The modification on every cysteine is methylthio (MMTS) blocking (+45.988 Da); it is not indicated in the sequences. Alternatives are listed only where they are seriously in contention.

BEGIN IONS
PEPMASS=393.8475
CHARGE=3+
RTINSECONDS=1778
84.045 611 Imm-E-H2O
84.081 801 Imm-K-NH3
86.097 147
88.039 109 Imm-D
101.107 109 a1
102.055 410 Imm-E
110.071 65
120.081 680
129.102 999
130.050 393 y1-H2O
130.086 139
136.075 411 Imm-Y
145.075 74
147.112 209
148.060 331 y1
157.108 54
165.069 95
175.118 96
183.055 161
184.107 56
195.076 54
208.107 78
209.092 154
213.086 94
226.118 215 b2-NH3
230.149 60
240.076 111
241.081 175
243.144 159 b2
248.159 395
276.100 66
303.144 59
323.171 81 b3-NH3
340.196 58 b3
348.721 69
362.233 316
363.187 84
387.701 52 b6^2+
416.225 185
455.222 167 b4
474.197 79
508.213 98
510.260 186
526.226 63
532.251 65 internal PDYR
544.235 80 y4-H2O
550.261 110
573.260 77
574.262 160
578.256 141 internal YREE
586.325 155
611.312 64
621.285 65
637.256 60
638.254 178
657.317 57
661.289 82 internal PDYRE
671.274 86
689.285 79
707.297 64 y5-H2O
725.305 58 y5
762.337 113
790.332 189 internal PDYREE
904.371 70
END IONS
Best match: KNPDYREEE
Probability correct: 99%
Not ruled out: none close
Modifications: none
Molecular formula: C49H74N14O20
Calculated mass: 1178.5204 Da
Mass error: +0.2 ppm
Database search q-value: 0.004
Protein: 26S proteasome regulatory subunit RPN1 (RPN1, P38764)
Protein's organism: Saccharomyces cerevisiae

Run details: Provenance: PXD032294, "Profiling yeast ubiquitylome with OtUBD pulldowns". Taxon: Saccharomyces cerevisiae. Conditions of this sample: material: whole cell lysate, affinity pulldown eluate; medium: YPD; time: mid-exponential phase. Proteolysis: trypsin. Acquired on Q Exactive.